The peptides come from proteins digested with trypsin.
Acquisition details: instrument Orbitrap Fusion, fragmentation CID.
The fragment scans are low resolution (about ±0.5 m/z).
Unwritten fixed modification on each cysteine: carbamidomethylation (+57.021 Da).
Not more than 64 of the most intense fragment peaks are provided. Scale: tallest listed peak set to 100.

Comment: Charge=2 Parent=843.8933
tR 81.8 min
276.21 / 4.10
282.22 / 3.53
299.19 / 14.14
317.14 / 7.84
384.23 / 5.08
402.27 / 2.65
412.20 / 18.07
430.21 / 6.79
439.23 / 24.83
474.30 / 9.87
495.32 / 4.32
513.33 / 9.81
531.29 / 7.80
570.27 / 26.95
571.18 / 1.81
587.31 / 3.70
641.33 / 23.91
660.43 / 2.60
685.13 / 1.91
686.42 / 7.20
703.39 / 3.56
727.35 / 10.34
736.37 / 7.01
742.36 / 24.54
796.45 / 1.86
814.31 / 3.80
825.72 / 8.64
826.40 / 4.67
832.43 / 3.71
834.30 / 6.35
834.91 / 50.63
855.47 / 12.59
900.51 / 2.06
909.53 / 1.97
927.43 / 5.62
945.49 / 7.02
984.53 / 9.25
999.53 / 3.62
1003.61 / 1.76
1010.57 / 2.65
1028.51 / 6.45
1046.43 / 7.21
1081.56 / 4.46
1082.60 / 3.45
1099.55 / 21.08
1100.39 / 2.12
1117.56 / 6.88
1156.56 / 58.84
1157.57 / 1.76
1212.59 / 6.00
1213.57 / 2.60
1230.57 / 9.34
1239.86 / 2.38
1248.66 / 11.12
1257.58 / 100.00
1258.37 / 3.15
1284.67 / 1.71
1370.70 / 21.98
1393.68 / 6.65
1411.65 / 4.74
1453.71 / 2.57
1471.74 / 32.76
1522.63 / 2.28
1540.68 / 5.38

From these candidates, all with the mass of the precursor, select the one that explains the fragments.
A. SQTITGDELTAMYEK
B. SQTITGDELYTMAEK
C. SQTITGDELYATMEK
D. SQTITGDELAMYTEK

Select A (SQTITGDELTAMYEK). Per candidate, the matched b and y ions number 24 for A, 18 for B, 18 for C and 18 for D.

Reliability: high
Peak assignments: y2+ 276.21; b3-H2O+ 299.19; b3+ 317.14; a4+ 402.27; b4-H2O+ 412.20; b4+ 430.21; y3+ 439.23; b5-H2O+ 513.33; b5+ 531.29; y4+ or b6-H2O+ 570.27; y5+ 641.33; b7-NH3+ 686.42; b7+ 703.39; y13-H2O++ 727.35; y13++ 736.37; y6+ 742.36; b8-H2O+ 814.31; b8+ 832.43; precursor-H2O++ 834.91; y7+ 855.47; b9-H2O+ 927.43; b9+ 945.49; y8+ 984.53; b10-H2O+ 1028.51; b10+ 1046.43; y9-H2O+ 1081.56; y9+ 1099.55; y9+ isotope 1100.39; b11+ 1117.56; y10+ 1156.56; y10+ isotope 1157.57; b12-H2O+ 1230.57; b12+ 1248.66; y11+ 1257.58; y12+ 1370.70; b13-H2O+ 1393.68; b13+ 1411.65; y13-H2O+ 1453.71; y13+ 1471.74; b14-H2O+ 1522.63; b14+ 1540.68